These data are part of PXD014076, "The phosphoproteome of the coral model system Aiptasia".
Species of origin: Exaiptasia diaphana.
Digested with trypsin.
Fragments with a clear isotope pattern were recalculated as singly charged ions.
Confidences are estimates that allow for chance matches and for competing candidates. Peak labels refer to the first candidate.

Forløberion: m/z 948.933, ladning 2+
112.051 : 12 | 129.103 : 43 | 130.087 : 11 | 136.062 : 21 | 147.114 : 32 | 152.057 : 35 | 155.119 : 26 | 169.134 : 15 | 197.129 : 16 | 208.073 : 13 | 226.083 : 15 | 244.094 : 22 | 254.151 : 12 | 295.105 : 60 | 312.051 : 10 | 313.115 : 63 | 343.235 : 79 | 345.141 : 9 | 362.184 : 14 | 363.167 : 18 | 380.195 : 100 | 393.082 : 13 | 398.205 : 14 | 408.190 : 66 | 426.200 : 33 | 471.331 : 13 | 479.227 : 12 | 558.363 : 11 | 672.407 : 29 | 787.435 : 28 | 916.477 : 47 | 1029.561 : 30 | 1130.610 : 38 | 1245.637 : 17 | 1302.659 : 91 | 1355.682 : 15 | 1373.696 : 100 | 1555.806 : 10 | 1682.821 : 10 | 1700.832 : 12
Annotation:
m/z 147.114: y1 +K
m/z 343.235: y3 +PV
m/z 471.331: y4 +K
m/z 558.363: y5 +S
m/z 672.407: y6 +N
m/z 787.435: y7 +D
m/z 916.477: y8 +E
m/z 1029.561: y9 +I
m/z 1130.610: y10 +T
m/z 1245.637: y11 +D
m/z 1302.659: y12 +G
m/z 1373.696: y13 +A
m/z 244.094: b2 +EN
m/z 129.103: y1-H2O
m/z 130.087: y1-NH3
m/z 1355.682: y13-H2O
m/z 1555.806: y15-H3PO4
m/z 226.083: b2-H2O
m/z 313.115: b3-H3PO4
m/z 393.082: b3-H2O
m/z 426.200: b4-H3PO4
m/z 169.134: internal-PV-CO
m/z 197.129: internal-PV
m/z 345.141: internal-AGDT
Candidate: ENS[Phospho]IAGDTIEDNSKPVK (99%)
Elemental formula: C75H126N21O34P; Explained intensity: 64%; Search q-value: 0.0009; Taxon: Exaiptasia diaphana; Order taken from the database: E1-N2, S3-I4, P15-V16